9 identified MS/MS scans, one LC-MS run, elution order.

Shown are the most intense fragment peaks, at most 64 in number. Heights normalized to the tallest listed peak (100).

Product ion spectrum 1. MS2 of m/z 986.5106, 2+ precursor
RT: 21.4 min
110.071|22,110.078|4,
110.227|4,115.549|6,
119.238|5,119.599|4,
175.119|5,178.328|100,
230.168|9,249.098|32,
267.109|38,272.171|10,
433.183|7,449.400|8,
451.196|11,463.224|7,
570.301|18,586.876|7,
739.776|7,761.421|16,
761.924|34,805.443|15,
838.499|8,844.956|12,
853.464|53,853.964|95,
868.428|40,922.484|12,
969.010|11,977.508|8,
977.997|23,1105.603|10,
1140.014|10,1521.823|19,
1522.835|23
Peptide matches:
* [+42.0106]-SHPSPQAK[+229.1629]PSNPSNPR (fairly confident)
From protein: Peptidyl-prolyl cis-trans isomerase D (PPID, Q08752)
Labelled peaks: 175.119 -> y(1), 272.171 -> y(2), 570.301 -> y(5), 868.428 -> y(8), 1521.823 -> y(12), 761.421 -> y(12)++, 853.464 -> y(14)++, 267.109 -> b(2), 451.196 -> b(4), 844.956 -> y(14)-NH3++, 249.098 -> b(2)-H2O, 433.183 -> b(4)-H2O, 977.508 -> precursor-H2O++, 977.997 -> precursor-NH3++, 838.499 -> internal-PSPQAK[+229.1629], 110.071 -> immonium H, 230.168 -> whole tag, 853.964 -> y(14)++ isotope, 1522.835 -> y(12) isotope

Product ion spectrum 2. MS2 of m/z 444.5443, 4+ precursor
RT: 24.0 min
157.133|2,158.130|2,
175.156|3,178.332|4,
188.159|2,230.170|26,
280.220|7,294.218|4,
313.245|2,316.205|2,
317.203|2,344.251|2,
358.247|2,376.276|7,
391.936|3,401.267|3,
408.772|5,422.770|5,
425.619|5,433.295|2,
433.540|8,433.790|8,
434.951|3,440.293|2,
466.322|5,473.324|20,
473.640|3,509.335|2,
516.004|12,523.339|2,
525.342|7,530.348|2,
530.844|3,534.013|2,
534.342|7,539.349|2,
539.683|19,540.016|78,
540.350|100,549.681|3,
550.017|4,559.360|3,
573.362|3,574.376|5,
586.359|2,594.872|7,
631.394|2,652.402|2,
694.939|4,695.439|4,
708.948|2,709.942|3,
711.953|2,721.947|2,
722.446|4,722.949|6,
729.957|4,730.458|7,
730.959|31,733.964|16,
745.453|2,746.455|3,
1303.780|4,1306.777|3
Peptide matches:
* [+229.1629]-K[+229.1629]QEK[+229.1629]TPK[+229.1629] (fairly confident)
Labelled peaks: 376.276 -> y(1), 473.324 -> y(2), 574.376 -> y(3), 466.322 -> y(4)++, 530.844 -> y(5)++, 594.872 -> y(6)++, 294.218 -> b(1)++, 358.247 -> b(2)++, 422.770 -> b(3)++, 401.267 -> b(4)+++, 434.951 -> b(5)+++, 586.359 -> y(6)-NH3++, 440.293 -> precursor-NH3++++, 230.170 -> whole tag

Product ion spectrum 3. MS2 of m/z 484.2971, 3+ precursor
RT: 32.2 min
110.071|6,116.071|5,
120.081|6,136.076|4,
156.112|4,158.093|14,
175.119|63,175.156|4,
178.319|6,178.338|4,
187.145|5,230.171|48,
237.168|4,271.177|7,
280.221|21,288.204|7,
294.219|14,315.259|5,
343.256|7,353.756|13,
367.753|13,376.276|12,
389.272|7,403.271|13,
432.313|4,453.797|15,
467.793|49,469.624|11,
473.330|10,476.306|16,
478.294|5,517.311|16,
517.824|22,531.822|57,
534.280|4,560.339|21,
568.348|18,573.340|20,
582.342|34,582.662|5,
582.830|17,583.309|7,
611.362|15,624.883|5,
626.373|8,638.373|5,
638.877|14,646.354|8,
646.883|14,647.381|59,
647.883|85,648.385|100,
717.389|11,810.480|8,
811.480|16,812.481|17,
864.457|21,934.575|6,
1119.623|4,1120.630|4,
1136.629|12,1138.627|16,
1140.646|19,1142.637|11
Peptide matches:
* [+229.1629]-K[+229.1629]FAEQTLR (confident)
From protein: Plectin (PLEC, Q15149)
Labelled peaks: 175.119 -> y(1), 288.204 -> y(2), 517.311 -> y(4), 646.354 -> y(5), 717.389 -> y(6), 864.457 -> y(7), 294.219 -> b(1)++, 367.753 -> b(2)++, 403.271 -> b(3)++, 934.575 -> b(4), 467.793 -> b(4)++, 531.822 -> b(5)++, 582.342 -> b(6)++, 158.093 -> y(1)-NH3, 271.177 -> y(2)-NH3, 573.340 -> b(6)-H2O++, 478.294 -> precursor-H2O+++, 120.081 -> immonium F, 230.171 -> whole tag

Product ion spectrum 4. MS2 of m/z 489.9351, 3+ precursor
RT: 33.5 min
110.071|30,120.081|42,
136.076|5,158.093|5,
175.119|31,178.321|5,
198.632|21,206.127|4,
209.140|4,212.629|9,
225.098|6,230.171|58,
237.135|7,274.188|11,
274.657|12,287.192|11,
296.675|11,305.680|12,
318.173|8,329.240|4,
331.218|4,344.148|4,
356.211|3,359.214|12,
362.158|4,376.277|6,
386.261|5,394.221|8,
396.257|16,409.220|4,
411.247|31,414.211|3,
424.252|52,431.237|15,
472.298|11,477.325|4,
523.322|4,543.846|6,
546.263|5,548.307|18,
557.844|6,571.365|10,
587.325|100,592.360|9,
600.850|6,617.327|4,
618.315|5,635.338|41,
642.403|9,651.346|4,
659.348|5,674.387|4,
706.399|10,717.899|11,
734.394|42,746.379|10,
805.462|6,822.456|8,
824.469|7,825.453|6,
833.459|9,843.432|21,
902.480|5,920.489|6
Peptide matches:
* [+229.1629]-ELDFVSHHVR (confident)
From protein: Nucleobindin-1 (NUCB1, Q02818)
Labelled peaks: 175.119 -> y(1), 274.188 -> y(2), 411.247 -> y(3), 206.127 -> y(3)++, 548.307 -> y(4), 274.657 -> y(4)++, 635.338 -> y(5), 318.173 -> y(5)++, 359.214 -> b(1), 472.298 -> b(2), 587.325 -> b(3), 734.394 -> b(4), 833.459 -> b(5), 920.489 -> b(6), 158.093 -> y(1)-NH3, 394.221 -> y(3)-NH3, 617.327 -> y(5)-H2O, 618.315 -> y(5)-NH3, 902.480 -> b(6)-H2O, 331.218 -> a(1), 706.399 -> a(4), 805.462 -> a(5), 209.140 -> internal-HV-CO, 225.098 -> internal-SH, 237.135 -> internal-HV, 344.148 -> internal-SHH-H2O, 362.158 -> internal-SHH, 110.071 -> immonium H, 120.081 -> immonium F, 230.171 -> whole tag

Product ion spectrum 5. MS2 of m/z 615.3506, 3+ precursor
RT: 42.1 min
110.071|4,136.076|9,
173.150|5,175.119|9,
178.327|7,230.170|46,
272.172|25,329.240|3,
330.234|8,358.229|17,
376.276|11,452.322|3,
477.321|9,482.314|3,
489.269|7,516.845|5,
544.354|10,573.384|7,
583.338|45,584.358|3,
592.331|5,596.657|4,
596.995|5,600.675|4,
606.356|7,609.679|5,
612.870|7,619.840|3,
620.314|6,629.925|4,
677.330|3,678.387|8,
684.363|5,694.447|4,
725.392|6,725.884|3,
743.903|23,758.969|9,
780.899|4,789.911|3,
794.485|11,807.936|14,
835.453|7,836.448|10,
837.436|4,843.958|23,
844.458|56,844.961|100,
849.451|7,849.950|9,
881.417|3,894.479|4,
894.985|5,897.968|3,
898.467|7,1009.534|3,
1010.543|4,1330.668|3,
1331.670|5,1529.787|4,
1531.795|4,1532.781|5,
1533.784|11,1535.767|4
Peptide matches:
* [+229.1629]-QMMGGFK[+229.1629]ETK[+229.1629] (confident)
From protein: Protein kinase C and casein kinase substrate in neurons protein 2 (PACSIN2, Q9UNF0)
Labelled peaks: 376.276 -> y(1), 477.321 -> y(2), 482.314 -> y(4)++, 584.358 -> y(6)++, 612.870 -> y(7)++, 678.387 -> y(8)++, 743.903 -> y(9)++, 358.229 -> b(1), 489.269 -> b(2), 620.314 -> b(3), 677.330 -> b(4), 881.417 -> b(6), 619.840 -> b(7)++, 684.363 -> b(8)++, 725.884 -> b(9)-H2O++, 330.234 -> a(1), 609.679 -> precursor-NH3+++, 230.170 -> whole tag

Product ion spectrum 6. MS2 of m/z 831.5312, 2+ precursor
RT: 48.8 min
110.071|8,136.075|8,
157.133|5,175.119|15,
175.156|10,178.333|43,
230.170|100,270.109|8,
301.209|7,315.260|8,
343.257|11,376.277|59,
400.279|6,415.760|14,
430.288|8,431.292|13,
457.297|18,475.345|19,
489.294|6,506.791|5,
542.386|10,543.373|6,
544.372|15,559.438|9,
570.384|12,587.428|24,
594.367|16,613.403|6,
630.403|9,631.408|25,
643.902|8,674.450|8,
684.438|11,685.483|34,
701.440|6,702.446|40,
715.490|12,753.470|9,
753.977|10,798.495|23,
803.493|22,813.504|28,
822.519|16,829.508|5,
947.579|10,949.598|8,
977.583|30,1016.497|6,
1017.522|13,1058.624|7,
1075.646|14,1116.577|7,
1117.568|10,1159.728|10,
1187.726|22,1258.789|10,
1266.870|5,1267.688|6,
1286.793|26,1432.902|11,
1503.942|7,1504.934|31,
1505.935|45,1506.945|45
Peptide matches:
* [+229.1629]-K[+229.1629]QDFPLVK[+229.1629] (fairly confident)
From protein: V-type proton ATPase subunit E 1 (ATP6V1E1, P36543)
Labelled peaks: 376.277 -> y(1), 475.345 -> y(2), 685.483 -> y(4), 947.579 -> y(6), 1075.646 -> y(7), 587.428 -> b(1), 715.490 -> b(2), 977.583 -> b(4), 489.294 -> b(4)++, 1187.726 -> b(6), 594.367 -> b(6)++, 1286.793 -> b(7), 643.902 -> b(7)++, 559.438 -> a(1), 1159.728 -> a(6), 1258.789 -> a(7), 822.519 -> precursor-H2O++, 230.170 -> whole tag

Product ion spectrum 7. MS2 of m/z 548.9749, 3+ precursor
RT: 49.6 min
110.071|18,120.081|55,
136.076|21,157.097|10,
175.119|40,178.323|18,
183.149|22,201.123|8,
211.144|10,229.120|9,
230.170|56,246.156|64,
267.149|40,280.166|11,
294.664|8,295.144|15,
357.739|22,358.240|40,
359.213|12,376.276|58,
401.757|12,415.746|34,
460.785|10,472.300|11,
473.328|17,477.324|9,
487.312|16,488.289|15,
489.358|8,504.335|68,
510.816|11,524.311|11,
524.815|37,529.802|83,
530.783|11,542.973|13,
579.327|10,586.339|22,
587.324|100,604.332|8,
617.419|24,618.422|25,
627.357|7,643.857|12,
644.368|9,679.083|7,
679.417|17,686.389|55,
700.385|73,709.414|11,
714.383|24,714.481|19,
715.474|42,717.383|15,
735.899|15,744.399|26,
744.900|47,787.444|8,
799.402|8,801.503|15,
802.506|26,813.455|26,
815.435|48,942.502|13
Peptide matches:
* [+229.1629]-ELDVEVSRLEAR (confident)
From protein: Periplakin (PPL, O60437)
Labelled peaks: 175.119 -> y(1), 246.156 -> y(2), 415.746 -> y(7)++, 529.802 -> y(9)++, 643.857 -> y(11)++, 359.213 -> b(1), 472.300 -> b(2), 587.324 -> b(3), 686.389 -> b(4), 815.435 -> b(5), 579.327 -> b(8)++, 700.385 -> b(10)++, 735.899 -> b(11)++, 627.357 -> y(5)-NH3, 714.383 -> y(6)-NH3, 813.455 -> y(7)-NH3, 942.502 -> y(8)-NH3, 787.444 -> a(5), 542.973 -> precursor-H2O+++, 201.123 -> internal-LD-CO, 229.120 -> internal-LD, 230.170 -> whole tag

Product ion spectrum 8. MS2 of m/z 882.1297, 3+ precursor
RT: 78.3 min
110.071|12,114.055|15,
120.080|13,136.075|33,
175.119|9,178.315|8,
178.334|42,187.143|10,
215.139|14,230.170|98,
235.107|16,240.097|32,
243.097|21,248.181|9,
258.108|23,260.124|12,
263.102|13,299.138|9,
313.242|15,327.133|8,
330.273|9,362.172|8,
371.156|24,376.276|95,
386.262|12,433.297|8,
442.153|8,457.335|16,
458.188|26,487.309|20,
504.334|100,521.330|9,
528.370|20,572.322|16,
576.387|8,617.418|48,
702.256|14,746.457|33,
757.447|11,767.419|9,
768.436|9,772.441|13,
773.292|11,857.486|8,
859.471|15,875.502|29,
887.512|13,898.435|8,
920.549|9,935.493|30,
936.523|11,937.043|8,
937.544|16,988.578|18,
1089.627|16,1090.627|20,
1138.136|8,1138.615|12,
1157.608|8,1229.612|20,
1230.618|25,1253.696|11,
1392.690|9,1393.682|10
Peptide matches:
* [+42.0106]-AEQSDEAVK[+229.1629]YYTLEEIQK[+229.1629] (confident)
From protein: Cytochrome b5 (CYB5A, P00167)
Labelled peaks: 376.276 -> y(1), 504.334 -> y(2), 617.418 -> y(3), 746.457 -> y(4), 875.502 -> y(5), 988.578 -> y(6), 1089.627 -> y(7), 114.055 -> b(1), 243.097 -> b(2), 371.156 -> b(3), 458.188 -> b(4), 702.256 -> b(6), 773.292 -> b(7), 1229.612 -> b(9), 1392.690 -> b(10), 487.309 -> y(2)-NH3, 857.486 -> y(5)-H2O, 187.143 -> internal-TL-CO, 215.139 -> internal-TL, 240.097 -> internal-EQ-H2O, 258.108 -> internal-EQ, 299.138 -> internal-YY-CO, 327.133 -> internal-YY, 457.335 -> internal-VK[+229.1629], 521.330 -> internal-K[+229.1629]Y, 528.370 -> internal-AVK[+229.1629], 136.075 -> immonium Y, 230.170 -> whole tag, 1090.627 -> y(7) isotope, 1230.618 -> b(9) isotope, 1393.682 -> b(10) isotope

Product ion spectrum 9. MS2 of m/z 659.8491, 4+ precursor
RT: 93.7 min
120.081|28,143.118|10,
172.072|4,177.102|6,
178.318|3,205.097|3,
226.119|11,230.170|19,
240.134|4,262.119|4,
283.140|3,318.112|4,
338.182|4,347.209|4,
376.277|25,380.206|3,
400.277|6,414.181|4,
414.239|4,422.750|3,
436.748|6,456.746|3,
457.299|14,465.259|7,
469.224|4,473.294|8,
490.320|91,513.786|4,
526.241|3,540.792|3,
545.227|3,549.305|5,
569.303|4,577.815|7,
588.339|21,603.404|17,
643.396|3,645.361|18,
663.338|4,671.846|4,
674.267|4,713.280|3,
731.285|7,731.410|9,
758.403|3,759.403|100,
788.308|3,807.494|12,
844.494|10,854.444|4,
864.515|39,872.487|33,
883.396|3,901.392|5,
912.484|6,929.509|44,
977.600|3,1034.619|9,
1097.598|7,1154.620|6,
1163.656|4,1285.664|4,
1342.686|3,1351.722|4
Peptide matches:
* [+229.1629]-GIGMGNIGPAGMGMEGIGFGINK[+229.1629] (confident)
From protein: Heterogeneous nuclear ribonucleoprotein M (HNRNPM, P52272)
Labelled peaks: 376.277 -> y(1), 490.320 -> y(2), 603.404 -> y(3), 807.494 -> y(5), 864.515 -> y(6), 977.600 -> y(7), 1034.619 -> y(8), 1163.656 -> y(9), 1351.722 -> y(11), 854.444 -> y(15)++, 400.277 -> b(2), 457.299 -> b(3), 588.339 -> b(4), 645.361 -> b(5), 759.403 -> b(6), 872.487 -> b(7), 929.509 -> b(8), 1097.598 -> b(10), 1154.620 -> b(11), 1285.664 -> b(12), 1342.686 -> b(13), 473.294 -> y(2)-NH3, 643.396 -> y(4)-NH3, 912.484 -> b(8)-NH3, 731.410 -> a(6), 844.494 -> a(7), 172.072 -> internal-GN, 177.102 -> internal-GF-CO, 205.097 -> internal-GF, 226.119 -> internal-GPA, 262.119 -> internal-GFG, 283.140 -> internal-GPAG, 318.112 -> internal-GME, 414.181 -> internal-PAGMG, 120.081 -> immonium F, 230.170 -> whole tag

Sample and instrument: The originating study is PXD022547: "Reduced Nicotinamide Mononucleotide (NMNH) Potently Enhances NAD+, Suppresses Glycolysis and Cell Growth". Taxon: Homo sapiens. Sample details: material: cultured cells. Proteolysis was carried out with trypsin. Note that the data were acquired on Orbitrap Fusion Lumos with HCD fragmentation.